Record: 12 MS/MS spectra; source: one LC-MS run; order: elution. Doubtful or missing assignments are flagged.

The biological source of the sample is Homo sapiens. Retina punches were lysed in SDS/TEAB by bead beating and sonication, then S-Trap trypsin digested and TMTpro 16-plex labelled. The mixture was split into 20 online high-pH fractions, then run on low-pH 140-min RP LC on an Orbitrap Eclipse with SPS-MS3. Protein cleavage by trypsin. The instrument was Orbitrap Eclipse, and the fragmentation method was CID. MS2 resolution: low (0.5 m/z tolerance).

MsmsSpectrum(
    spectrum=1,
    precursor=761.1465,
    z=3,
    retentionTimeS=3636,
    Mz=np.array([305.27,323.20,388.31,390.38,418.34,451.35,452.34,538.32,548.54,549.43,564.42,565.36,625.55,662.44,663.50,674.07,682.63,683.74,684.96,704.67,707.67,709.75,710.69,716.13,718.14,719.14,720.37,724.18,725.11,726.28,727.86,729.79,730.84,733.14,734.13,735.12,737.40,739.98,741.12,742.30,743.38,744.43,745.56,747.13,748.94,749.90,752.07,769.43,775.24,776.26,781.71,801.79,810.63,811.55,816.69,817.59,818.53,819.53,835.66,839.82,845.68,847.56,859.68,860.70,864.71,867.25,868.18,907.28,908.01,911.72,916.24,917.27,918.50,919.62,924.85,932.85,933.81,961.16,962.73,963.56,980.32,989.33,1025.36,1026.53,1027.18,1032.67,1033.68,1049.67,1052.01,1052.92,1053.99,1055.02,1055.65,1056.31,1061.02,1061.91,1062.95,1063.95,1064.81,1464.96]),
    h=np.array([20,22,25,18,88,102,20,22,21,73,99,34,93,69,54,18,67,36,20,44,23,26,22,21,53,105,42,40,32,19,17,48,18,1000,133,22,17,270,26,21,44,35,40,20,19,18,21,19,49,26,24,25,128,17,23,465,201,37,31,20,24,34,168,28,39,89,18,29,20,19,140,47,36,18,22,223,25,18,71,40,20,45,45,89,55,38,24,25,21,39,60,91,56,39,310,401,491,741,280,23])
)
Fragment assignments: 451.35 (y1) | 564.42 (y2) | 817.59 (y5) | 625.55 (y6++) | 682.63 (y7++) | 718.14 (y8++) | 775.24 (y9++) | 810.63 (y10++) | 867.25 (y11++) | 932.85 (y12++) | 418.34 (b1) | 549.43 (b2) | 662.44 (b3) | 847.56 (b5) | 1032.67 (b7) | 1464.96 (b8) | 733.14 (b8++) | 859.68 (b11++) | 916.24 (b12++) | 452.34 (y1 isotope) | 565.36 (y2 isotope) | 818.53 (y5 isotope) | 1033.68 (b7 isotope)
First choice: [+304.2071]-IMIANANK[+304.2071]PGVLK[+304.2071] (99%)
Formula: C85[13C]21H184N20[15N]6O25S

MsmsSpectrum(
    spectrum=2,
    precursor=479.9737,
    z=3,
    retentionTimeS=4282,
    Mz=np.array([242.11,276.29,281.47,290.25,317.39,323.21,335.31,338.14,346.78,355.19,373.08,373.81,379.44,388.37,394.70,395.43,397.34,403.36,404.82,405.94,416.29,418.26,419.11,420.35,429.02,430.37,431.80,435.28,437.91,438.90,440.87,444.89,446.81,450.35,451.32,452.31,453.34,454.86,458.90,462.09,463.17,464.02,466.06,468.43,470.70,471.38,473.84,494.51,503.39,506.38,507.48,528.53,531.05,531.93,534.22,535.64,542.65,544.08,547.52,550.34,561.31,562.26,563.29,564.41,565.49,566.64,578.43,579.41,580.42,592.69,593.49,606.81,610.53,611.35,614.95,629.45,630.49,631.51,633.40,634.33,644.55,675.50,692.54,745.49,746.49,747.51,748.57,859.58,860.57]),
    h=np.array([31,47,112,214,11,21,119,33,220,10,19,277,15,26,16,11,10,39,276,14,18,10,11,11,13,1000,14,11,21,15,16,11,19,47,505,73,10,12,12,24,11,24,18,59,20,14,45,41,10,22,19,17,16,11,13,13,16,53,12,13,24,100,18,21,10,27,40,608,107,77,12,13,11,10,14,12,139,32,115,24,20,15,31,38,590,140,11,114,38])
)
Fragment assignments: 451.32 (y1) | 579.41 (y2) | 290.25 (y2++) | 692.54 (y3) | 346.78 (y3++) | 403.36 (y4++) | 562.26 (b2) | 633.40 (b3) | 746.49 (b4) | 373.81 (b4++) | 859.58 (b5) | 430.37 (b5++) | 494.51 (b6++) | 452.31 (y1 isotope) | 563.29 (b2 isotope) | 580.42 (y2 isotope) | 634.33 (b3 isotope) | 747.51 (b4 isotope) | 860.57 (b5 isotope)
First choice: [+304.2071]-AWALLQK[+304.2071] (99%)
Formula: C56[13C]14H114N12[15N]4O15

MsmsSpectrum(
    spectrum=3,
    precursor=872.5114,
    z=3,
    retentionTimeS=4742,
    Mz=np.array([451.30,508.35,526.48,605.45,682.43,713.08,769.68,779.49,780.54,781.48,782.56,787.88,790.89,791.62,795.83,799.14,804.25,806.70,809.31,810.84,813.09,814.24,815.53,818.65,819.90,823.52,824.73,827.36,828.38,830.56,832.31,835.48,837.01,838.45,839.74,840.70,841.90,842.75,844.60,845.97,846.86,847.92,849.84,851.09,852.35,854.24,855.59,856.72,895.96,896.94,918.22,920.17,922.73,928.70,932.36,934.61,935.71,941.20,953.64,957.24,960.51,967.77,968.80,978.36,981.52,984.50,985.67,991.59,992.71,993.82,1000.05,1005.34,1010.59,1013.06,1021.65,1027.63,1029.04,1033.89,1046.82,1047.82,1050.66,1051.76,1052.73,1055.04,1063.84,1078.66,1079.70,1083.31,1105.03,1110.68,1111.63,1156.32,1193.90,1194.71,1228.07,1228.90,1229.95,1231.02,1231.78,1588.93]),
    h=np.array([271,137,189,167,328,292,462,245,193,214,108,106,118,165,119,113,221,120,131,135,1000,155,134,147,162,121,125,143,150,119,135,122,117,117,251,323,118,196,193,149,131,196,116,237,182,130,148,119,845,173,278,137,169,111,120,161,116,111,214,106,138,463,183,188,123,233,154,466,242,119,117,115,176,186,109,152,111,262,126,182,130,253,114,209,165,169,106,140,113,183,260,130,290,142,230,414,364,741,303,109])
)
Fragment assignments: 451.30 (y1) | 682.43 (y3) | 781.48 (y4) | 991.59 (y6) | 1078.66 (y7) | 1027.63 (y13++) | 1051.76 (b4) | 526.48 (b4++) | 713.08 (b7++) | 769.68 (b8++) | 813.09 (b9++) | 918.22 (b11++) | 967.77 (b12++) | 1047.82 (b13++) | 1083.31 (b14++) | 782.56 (y4 isotope) | 992.71 (y6 isotope) | 1052.73 (b4 isotope) | 1079.70 (y7 isotope)
First choice: [+304.2071]-WAGK[+304.2071]PFELSPLVC[+57.0215]AK[+304.2071] (99%)
Formula: C104[13C]21H198N22[15N]6O29S

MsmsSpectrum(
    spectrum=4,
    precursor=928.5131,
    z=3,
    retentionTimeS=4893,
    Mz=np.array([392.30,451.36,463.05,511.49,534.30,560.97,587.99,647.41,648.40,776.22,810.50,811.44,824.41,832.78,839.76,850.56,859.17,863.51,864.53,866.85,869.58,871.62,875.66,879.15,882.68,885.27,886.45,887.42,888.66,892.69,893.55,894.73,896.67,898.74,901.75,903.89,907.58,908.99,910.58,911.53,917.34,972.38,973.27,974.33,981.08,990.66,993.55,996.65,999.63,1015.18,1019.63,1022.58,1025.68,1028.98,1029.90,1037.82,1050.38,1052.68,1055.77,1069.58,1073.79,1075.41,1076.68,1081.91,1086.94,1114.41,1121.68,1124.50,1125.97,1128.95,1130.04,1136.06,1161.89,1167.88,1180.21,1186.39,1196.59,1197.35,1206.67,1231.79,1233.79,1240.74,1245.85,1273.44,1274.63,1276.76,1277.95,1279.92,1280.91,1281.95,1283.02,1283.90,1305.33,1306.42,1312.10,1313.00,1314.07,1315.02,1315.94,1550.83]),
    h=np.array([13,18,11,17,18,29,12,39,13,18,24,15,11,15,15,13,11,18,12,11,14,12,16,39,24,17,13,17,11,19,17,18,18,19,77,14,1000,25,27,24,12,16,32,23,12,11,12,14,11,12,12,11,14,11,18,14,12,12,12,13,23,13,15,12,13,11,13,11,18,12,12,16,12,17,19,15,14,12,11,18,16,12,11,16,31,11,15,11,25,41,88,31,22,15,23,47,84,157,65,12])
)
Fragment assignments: 882.68 (y4) | 1274.63 (y7) | 647.41 (b4) | 810.50 (b5) | 560.97 (b8++) | 1305.33 (b17++) | 907.58 (b6-NH3) | 648.40 (b4 isotope) | 811.44 (b5 isotope)
First choice: [+304.2071]-SAAIYNPVIYIM[+15.9949]MNK[+304.2071]QFR (55%); or [+304.2071]-SAAIYNPVIYIMM[+15.9949]NK[+304.2071]QFR (45%)
These differ only in where the modification sits.

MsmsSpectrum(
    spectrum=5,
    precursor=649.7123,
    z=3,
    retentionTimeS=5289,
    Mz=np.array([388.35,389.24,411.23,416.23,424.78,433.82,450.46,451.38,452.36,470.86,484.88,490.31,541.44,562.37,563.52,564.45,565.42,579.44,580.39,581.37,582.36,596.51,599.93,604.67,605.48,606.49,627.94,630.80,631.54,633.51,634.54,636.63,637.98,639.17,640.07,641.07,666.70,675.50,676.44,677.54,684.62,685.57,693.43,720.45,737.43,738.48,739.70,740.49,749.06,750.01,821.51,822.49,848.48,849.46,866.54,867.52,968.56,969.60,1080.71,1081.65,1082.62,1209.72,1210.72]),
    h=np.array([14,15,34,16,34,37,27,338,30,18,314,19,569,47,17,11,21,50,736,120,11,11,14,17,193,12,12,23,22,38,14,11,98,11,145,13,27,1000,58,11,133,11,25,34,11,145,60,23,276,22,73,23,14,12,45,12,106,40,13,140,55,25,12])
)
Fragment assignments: 451.38 (y1) | 580.39 (y2) | 738.48 (y4) | 866.54 (y5) | 433.82 (y5++) | 565.42 (b2) | 693.43 (b3) | 821.51 (b4) | 968.56 (b5) | 484.88 (b5++) | 1081.65 (b6) | 541.44 (b6++) | 1209.72 (b7) | 605.48 (b7++) | 684.62 (b9++) | 749.06 (b10++) | 562.37 (y2-H2O) | 633.51 (y3-H2O) | 720.45 (y4-H2O) | 424.78 (y5-H2O++) | 640.07 (b8-H2O++) | 675.50 (b9-H2O++ or b3-H2O) | 452.36 (y1 isotope) | 563.52 (y2-H2O isotope) | 581.37 (y2 isotope) | 634.54 (y3-H2O isotope) | 822.49 (b4 isotope) | 867.52 (y5 isotope) | 969.60 (b5 isotope) | 1082.62 (b6 isotope) | 1210.72 (b7 isotope)
First choice: [+304.2071]-LFQQFLQSAEK[+304.2071] (99%)
Formula: C78[13C]14H145N17[15N]4O24

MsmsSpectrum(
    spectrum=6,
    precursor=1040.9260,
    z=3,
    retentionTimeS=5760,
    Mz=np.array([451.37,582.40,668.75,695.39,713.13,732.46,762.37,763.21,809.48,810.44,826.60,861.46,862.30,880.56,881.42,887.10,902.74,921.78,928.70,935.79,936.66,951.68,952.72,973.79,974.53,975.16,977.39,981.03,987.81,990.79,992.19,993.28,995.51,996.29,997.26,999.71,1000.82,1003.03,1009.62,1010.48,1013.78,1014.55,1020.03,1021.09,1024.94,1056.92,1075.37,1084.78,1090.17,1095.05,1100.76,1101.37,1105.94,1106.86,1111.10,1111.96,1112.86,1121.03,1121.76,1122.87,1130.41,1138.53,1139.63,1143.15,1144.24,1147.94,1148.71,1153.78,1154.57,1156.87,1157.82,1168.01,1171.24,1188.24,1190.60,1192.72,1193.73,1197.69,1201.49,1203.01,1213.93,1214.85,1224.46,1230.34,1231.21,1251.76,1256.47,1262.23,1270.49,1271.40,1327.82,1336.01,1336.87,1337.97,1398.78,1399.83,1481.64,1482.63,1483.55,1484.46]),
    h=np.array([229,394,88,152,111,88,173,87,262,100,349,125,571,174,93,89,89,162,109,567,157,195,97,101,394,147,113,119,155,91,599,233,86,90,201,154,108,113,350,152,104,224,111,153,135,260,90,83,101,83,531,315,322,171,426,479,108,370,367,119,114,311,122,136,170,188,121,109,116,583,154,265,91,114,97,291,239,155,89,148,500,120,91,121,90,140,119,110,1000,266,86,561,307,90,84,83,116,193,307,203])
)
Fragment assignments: 451.37 (y1) | 582.40 (y2) | 695.39 (y3) | 809.48 (y4) | 880.56 (y5) | 1009.62 (y6) | 1138.53 (y7) | 1251.76 (y8) | 1398.78 (y9) | 951.68 (b3) | 713.13 (b8++) | 826.60 (b10++) | 862.30 (b11++) | 935.79 (b12++) | 992.19 (b13++) | 1056.92 (b14++) | 1121.03 (b15++) | 1156.87 (b16++) | 1213.93 (b17++) | 1270.49 (b18++) | 1336.01 (b19++) | 810.44 (y4 isotope) | 881.42 (y5 isotope) | 952.72 (b3 isotope) | 1010.48 (y6 isotope) | 1139.63 (y7 isotope) | 1399.83 (y9 isotope)
First choice: [+304.2071]-TLK[+304.2071]PGTMSVQAFLEEANLMK[+304.2071] (99%)
Formula: C121[13C]21H237N27[15N]6O39S2

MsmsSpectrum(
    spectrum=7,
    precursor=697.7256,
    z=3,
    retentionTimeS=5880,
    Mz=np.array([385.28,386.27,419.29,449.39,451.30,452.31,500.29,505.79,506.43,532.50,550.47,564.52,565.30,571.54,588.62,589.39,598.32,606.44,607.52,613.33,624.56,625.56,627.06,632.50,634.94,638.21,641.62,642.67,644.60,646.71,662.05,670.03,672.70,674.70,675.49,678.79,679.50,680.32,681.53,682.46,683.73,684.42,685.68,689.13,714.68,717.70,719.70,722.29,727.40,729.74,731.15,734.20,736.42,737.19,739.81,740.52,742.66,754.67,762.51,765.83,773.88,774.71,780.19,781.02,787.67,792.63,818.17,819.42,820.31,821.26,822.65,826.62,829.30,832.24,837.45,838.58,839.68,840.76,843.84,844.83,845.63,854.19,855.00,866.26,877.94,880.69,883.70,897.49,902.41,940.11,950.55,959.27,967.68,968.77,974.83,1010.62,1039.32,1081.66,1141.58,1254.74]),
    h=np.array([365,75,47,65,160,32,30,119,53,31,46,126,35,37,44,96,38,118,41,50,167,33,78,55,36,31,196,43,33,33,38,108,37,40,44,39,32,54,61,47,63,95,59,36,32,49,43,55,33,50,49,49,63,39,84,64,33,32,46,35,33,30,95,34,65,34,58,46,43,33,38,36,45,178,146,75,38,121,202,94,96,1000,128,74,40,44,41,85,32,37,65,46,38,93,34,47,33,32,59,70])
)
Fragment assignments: 385.28 (y3) | 500.29 (y4) | 613.33 (y5) | 837.45 (y7) | 950.55 (y8) | 1081.66 (y9) | 606.44 (b3) | 897.49 (b5) | 1010.62 (b6) | 505.79 (b6++) | 1141.58 (b7) | 1254.74 (b8) | 739.81 (b10++) | 854.19 (b12++) | 386.27 (y3 isotope) | 607.52 (b3 isotope) | 838.58 (y7 isotope)
First choice: [+304.2071]-STIYQLMLHSLDPLR (99%)
Formula: C88[13C]7H156N22[15N]2O26S

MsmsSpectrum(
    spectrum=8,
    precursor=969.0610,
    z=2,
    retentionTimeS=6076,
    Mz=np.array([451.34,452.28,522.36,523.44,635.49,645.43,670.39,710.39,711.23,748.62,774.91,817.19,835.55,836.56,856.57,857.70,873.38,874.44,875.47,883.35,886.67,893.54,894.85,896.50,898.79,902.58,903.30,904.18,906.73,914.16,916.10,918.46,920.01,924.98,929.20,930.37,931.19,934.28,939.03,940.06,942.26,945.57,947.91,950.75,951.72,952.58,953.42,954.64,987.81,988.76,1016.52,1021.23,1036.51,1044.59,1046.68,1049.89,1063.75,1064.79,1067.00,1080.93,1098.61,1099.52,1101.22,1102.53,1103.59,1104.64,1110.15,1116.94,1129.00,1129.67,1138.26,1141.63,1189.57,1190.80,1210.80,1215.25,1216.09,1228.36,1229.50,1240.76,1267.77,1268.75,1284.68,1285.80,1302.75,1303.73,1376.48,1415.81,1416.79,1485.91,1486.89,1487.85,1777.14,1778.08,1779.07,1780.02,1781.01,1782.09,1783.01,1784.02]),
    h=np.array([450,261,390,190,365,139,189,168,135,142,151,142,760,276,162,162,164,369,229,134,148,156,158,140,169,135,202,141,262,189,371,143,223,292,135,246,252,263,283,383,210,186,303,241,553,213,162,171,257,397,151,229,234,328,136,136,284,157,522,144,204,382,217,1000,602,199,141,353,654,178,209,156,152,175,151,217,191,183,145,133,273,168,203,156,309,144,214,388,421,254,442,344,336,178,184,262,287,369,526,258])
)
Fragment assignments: 451.34 (y1) | 522.36 (y2) | 635.49 (y3) | 748.62 (y4) | 835.55 (y5) | 950.75 (y6) | 1063.75 (y7) | 1210.80 (y8) | 1267.77 (y9) | 1485.91 (y11) | 452.28 (b1) | 670.39 (b3) | 874.44 (b5) | 1102.53 (b7) | 1189.57 (b8) | 1302.75 (b9) | 1415.81 (b10) | 1486.89 (b11) | 1046.68 (y7-NH3) | 1284.68 (b9-H2O) | 836.56 (y5 isotope) | 875.47 (b5 isotope) | 1064.79 (y7 isotope) | 1103.59 (b7 isotope) | 1268.75 (y9 isotope) | 1285.80 (b9-H2O isotope) | 1303.73 (b9 isotope) | 1416.79 (b10 isotope) | 1487.85 (b11 isotope)
First choice: [+304.2071]-FSMGFIDSIIAK[+304.2071] (99%)
Formula: C78[13C]14H147N15[15N]4O23S

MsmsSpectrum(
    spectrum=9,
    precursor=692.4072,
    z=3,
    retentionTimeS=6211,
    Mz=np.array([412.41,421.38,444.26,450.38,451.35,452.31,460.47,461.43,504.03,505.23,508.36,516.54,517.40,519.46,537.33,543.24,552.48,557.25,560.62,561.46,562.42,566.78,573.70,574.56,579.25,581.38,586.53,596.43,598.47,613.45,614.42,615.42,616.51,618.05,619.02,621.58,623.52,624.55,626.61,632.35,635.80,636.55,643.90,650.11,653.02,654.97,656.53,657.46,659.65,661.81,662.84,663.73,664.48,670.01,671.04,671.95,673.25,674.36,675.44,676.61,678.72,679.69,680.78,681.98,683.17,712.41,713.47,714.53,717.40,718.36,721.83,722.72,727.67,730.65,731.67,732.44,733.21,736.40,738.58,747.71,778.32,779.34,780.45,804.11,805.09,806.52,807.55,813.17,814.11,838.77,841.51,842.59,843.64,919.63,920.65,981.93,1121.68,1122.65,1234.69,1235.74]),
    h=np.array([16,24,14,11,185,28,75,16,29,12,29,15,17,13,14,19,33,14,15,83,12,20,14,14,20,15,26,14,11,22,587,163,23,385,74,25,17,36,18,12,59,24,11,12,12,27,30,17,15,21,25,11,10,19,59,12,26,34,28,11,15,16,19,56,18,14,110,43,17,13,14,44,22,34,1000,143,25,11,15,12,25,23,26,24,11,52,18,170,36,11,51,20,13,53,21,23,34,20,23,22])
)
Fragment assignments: 451.35 (y1) | 614.42 (y2) | 713.47 (y3) | 841.51 (y4) | 806.52 (b5) | 919.63 (b6) | 460.47 (b6++) | 1121.68 (b8) | 561.46 (b8++) | 1234.69 (b9) | 618.05 (b9++) | 681.98 (b10++) | 731.67 (b11++) | 813.17 (b12++) | 452.31 (y1 isotope) | 615.42 (y2 isotope) | 714.53 (y3 isotope) | 807.55 (b5 isotope) | 842.59 (y4 isotope) | 920.65 (b6 isotope) | 1122.65 (b8 isotope) | 1235.74 (b9 isotope)
First choice: [+304.2071]-SLLGMLSDLQVYK[+304.2071] (99%)
Formula: C82[13C]14H161N17[15N]4O26S

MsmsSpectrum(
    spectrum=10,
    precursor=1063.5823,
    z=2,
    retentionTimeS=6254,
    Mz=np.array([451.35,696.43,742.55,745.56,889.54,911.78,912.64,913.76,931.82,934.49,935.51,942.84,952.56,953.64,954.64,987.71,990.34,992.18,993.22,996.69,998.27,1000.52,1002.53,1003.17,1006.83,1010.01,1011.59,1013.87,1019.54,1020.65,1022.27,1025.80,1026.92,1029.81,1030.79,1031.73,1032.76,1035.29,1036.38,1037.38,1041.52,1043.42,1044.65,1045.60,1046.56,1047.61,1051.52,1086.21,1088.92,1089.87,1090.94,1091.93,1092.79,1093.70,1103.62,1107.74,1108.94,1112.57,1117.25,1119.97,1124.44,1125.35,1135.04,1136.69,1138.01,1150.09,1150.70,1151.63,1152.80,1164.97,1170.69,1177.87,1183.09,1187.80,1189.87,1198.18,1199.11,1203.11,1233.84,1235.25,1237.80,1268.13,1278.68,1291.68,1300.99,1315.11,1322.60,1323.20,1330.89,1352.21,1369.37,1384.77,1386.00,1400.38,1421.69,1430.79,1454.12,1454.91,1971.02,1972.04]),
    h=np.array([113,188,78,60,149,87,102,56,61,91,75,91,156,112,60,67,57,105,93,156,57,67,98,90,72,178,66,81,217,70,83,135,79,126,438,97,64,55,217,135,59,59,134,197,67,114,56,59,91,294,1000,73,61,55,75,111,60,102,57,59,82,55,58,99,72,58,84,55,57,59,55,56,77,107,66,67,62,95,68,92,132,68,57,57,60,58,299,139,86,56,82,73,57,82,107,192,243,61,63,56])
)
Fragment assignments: 451.35 (y1) | 742.55 (y4) | 889.54 (y5) | 1002.53 (y6) | 1187.80 (y8) | 1430.79 (y10) | 696.43 (b3) | 1237.80 (b8) | 1384.77 (b9) | 1170.69 (y8-NH3)
First choice: [+304.2071]-YLDGWNAIFSFGK[+304.2071] (90%)
Formula: C90[13C]14H150N18[15N]4O25

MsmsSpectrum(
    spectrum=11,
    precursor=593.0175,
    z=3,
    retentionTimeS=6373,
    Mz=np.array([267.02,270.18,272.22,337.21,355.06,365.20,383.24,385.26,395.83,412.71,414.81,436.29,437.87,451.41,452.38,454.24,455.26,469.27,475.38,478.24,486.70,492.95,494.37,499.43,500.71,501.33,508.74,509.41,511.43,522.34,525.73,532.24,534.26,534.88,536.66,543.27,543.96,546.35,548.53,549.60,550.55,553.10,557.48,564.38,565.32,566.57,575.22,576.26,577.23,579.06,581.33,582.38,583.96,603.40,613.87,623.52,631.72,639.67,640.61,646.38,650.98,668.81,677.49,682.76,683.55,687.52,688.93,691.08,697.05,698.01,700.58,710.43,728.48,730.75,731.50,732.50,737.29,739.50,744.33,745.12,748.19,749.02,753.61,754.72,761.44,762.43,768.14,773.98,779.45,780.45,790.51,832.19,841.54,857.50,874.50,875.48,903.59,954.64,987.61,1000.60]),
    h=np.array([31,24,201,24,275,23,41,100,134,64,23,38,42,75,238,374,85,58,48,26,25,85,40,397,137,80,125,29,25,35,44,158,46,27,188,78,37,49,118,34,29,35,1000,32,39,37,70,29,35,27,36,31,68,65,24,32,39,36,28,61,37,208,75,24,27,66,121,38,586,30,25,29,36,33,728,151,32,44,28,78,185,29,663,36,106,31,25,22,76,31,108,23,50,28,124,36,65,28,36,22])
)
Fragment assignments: 272.22 (y2) | 385.26 (y3) | 532.24 (y4) | 646.38 (y5) | 761.44 (y6) | 874.50 (y7) | 987.61 (y8) | 546.35 (b2) | 677.49 (b3) | 790.51 (b4) | 395.83 (b4++) | 903.59 (b5) | 452.38 (b5++) | 508.74 (b6++) | 697.05 (b9++) | 753.61 (b10++) | 557.48 (b7-H2O++) | 762.43 (y6 isotope) | 875.48 (y7 isotope)
First choice: [+304.2071]-LQMLIIDNFIPR (90%)
Formula: C76[13C]7H138N18[15N]2O20S

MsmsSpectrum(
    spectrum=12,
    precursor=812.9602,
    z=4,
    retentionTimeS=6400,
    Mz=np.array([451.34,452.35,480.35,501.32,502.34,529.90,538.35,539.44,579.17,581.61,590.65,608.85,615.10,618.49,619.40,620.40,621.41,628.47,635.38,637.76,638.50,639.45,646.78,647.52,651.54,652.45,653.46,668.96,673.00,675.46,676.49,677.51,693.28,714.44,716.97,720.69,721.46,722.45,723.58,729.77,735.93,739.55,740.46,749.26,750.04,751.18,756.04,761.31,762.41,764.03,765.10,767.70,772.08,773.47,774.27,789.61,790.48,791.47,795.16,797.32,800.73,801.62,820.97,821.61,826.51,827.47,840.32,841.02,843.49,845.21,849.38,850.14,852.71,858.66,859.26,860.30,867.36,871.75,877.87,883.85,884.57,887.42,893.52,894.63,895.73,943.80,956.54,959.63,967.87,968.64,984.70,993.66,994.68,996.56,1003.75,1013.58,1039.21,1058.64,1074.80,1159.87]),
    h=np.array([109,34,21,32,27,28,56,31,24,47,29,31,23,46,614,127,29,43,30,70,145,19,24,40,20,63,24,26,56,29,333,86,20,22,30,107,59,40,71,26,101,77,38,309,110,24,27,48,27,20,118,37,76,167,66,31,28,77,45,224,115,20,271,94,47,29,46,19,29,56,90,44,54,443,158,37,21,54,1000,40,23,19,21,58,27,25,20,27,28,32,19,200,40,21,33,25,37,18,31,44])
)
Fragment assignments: 451.34 (y1) | 619.40 (y3) | 676.49 (y4) | 647.52 (b4) | 1058.64 (b9) | 765.10 (b15-H2O++) | 800.73 (b16-H2O++) | 452.35 (y1 isotope) | 620.40 (y3 isotope) | 677.51 (y4 isotope)
First choice: [+304.2071]-AAEAVAAAVGTGATTAAVM[+15.9949]AAAGIAAIGPAK[+304.2071] (90%)
Formula: C129[13C]14H244N34[15N]4O44S